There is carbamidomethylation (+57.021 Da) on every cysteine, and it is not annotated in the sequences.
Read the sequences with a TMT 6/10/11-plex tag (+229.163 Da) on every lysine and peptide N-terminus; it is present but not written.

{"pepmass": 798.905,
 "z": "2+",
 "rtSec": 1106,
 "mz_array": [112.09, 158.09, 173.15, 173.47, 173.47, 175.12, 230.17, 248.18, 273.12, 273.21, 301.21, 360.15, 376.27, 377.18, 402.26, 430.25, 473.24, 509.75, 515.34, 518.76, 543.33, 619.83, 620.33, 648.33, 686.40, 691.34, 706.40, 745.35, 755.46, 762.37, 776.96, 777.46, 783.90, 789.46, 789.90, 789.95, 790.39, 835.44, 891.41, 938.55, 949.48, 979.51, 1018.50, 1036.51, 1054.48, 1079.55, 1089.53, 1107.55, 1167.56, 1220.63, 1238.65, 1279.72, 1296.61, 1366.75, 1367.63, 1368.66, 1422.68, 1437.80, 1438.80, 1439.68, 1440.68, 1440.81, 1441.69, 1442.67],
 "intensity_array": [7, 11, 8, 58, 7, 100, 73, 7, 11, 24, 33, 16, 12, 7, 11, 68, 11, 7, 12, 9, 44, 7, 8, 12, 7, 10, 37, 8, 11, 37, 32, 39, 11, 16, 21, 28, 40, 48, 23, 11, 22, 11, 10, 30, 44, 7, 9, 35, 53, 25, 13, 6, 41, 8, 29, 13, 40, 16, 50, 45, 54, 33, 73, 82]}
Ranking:
1. AELYENSALSDR [99%]
PTMs: only the fixed ones | Monoisotopic mass: 1595.7994 Da | Bond coverage: 10 of 11 | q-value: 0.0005 | Order taken from the database: S10-D11
Peaks accounted for: {"immonium R-NH3": 112.09, "y1-NH3": 158.09, "y1": 175.12, "intact tag": 230.17, "y2-NH3": 273.12, "a1": 273.21, "b1": 301.21, "y3-NH3": 360.15, "y3": 377.18, "a2": 402.26, "b2": 430.25, "y4-NH3": 473.24, "a3": 515.34, "b3": 543.33, "y6": 648.33, "b4": 706.40, "y7-NH3": 745.35, "y7": 762.37, "precursor-H2O(2+)": 789.90, "precursor-NH3(2+)": 790.39, "b5": 835.44, "y8": 891.41, "b6": 949.48, "b7-H2O": 1018.50, "b7": 1036.51, "y9": 1054.48, "a8": 1079.55, "b8-H2O": 1089.53, "b8": 1107.55, "y10": 1167.56, "b9": 1220.63, "y11": 1296.61, "b11": 1422.68}

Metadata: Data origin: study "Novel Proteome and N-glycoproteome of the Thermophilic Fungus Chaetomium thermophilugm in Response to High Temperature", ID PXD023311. The sample comes from Thermochaetoides thermophila. Experimental condition: strain: CGMCC 3.17990; material: mycelium; medium: CCM medium; time: 3 days growth; temperature: 30, 50 and 55 °C mixed in one TMT set; fraction: 5. Proteolytic enzyme: trypsin. Acquisition details: instrument Q Exactive Plus, fragmentation HCD.